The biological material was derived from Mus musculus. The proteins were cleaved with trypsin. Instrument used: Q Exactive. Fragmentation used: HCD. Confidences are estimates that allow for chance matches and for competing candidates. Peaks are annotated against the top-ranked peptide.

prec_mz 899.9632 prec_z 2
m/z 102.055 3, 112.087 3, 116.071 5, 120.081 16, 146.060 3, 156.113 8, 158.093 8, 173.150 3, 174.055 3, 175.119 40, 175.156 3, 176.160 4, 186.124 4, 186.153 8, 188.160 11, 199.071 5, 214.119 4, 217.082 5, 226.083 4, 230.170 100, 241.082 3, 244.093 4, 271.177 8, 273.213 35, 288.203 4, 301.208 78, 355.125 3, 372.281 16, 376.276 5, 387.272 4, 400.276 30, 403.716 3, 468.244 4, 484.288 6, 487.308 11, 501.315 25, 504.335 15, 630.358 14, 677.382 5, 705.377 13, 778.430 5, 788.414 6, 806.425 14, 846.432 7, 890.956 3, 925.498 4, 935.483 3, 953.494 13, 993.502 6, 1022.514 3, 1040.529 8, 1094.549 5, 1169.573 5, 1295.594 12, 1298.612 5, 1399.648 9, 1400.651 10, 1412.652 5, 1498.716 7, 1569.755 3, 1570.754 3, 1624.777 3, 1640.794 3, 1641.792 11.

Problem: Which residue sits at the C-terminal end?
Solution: Arginine (R)

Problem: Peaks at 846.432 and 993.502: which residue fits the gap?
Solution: Peak-to-peak difference 147.070; matches phenylalanine (F), residue mass 147.068.

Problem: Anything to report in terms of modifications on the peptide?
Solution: Yes, it is modified: a TMT 6/10/11-plex tag on the N-terminus and dioxidation on W4.

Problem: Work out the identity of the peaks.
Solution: 175.119 y(1) +R | 288.203 y(2) +I | 387.272 y(3) +V | 501.315 y(4) +N | 630.358 y(5) +E | 846.432 y(7) +SE | 993.502 y(8) +F | 1094.549 y(9) +T | 1399.648 y(11) +SW(diox) | 1498.716 y(12) +V | 301.208 b(1) +(tmt)-A | 400.276 b(2) +V | 487.308 b(3) +S | 705.377 b(4) +W(diox) | 806.425 b(5) +T | 953.494 b(6) +F | 1040.529 b(7) +S | 1169.573 b(8) +E | 1298.612 b(9) +E | 1412.652 b(10) +N | 158.093 y(1)-NH3 | 271.177 y(2)-NH3 | 484.288 y(4)-NH3 | 1295.594 y(10)-NH3 | 788.414 b(5)-H2O | 935.483 b(6)-H2O | 1022.514 b(7)-H2O | 273.213 a(1) | 372.281 a(2) | 677.382 a(4) | 778.430 a(5) | 925.498 a(6) | 890.956 p-H2O^2 | 186.124 NV-CO internal | 199.071 SE-H2O internal | 214.119 NV internal | 217.082 SE internal | 226.083 EN-H2O internal | 244.093 EN internal | 102.055 Imm-E | 112.087 Imm-R-NH3 | 120.081 Imm-F | 230.170 whole tag | 1400.651 y(11) iso1

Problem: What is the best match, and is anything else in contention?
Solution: {"(tmt)-AVSW(diox)TFSEENVIR": "strong"}

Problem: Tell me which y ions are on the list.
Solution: y1, y2, y3, y4, y5, y7, y8, y9, y11 and y12.

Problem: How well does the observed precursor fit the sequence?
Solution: Referenced to the computed m/z of 899.9623, the error is +1.0 ppm.